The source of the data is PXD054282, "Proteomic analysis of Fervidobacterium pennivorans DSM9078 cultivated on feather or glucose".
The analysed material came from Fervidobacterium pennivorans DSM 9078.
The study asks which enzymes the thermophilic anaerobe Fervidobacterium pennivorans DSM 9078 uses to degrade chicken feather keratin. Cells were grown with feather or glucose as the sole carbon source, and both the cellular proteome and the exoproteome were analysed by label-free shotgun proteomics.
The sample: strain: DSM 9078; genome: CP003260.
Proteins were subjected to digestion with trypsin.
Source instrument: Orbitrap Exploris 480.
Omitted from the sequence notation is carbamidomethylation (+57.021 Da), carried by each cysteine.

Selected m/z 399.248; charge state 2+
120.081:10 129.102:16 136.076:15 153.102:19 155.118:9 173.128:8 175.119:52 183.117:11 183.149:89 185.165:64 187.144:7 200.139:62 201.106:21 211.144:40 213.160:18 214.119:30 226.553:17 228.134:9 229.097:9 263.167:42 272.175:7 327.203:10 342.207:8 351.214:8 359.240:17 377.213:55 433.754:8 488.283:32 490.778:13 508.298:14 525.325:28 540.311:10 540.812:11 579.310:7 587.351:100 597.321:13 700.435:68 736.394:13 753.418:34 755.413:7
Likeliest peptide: PLVELAR (98%)
PTMs: none
Calculated monoisotopic mass: 796.4807 Da
Source protein: D-ornithine 4,5-aminomutase S subunit (Ferpe_1993, H9UEU8)
Position in protein: 37-43
Taxon: Fervidobacterium pennivorans
Termini: one end was not made by the enzyme
Fragment assignments: 175.119 (y(1)), 183.149 (a(2)), 185.165 (int. LV-CO), 211.144 (b(2)), 213.160 (int. LV), 359.240 (y(3)), 488.283 (y(4)), 587.351 (y(5)), 700.435 (y(6))